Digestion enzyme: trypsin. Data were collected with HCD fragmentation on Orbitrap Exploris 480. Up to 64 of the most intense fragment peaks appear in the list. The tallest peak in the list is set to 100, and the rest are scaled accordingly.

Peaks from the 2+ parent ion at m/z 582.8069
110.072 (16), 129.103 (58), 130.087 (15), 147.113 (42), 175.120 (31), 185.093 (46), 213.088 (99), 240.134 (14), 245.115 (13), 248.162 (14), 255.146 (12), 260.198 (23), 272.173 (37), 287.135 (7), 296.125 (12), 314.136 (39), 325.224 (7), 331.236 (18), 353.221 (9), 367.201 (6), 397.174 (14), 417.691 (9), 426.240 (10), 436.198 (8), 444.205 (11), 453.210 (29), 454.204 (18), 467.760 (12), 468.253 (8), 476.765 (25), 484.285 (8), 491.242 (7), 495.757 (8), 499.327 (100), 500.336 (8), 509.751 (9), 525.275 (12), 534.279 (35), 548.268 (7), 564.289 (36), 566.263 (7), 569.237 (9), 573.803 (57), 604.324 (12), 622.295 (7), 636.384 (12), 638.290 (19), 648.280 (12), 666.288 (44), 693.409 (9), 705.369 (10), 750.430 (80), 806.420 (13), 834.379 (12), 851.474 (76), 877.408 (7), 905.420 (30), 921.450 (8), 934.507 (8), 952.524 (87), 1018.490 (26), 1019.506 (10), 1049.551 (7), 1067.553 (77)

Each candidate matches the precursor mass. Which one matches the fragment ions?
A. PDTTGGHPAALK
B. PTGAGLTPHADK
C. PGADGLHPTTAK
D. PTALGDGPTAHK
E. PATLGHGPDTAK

Answer: A

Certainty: 99%
Labelled peaks:
110.072 → Imm-H
129.103 → y1-18
130.087 → y1-17
147.113 → y1
185.093 → a2
213.088 → b2
240.134 → internal-PAA
260.198 → y2
296.125 → b3-18
314.136 → b3
331.236 → y3
353.221 → internal-PAAL
367.201 → y8-17^2
397.174 → b4-18
417.691 → b9^2
426.240 → y9^2
444.205 → b10-18^2
453.210 → b10^2
467.760 → y10-18^2
468.253 → y10-17^2
476.765 → y10^2
499.327 → y5
509.751 → b11^2
525.275 → y11-18^2
534.279 → y11^2
573.803 → precursor-18^2
636.384 → y6
638.290 → a7
648.280 → b7-18
666.288 → b7
693.409 → y7
750.430 → y8
834.379 → b9
851.474 → y9
905.420 → b10
934.507 → y10-18
952.524 → y10
1018.490 → b11
1049.551 → y11-18
1067.553 → y11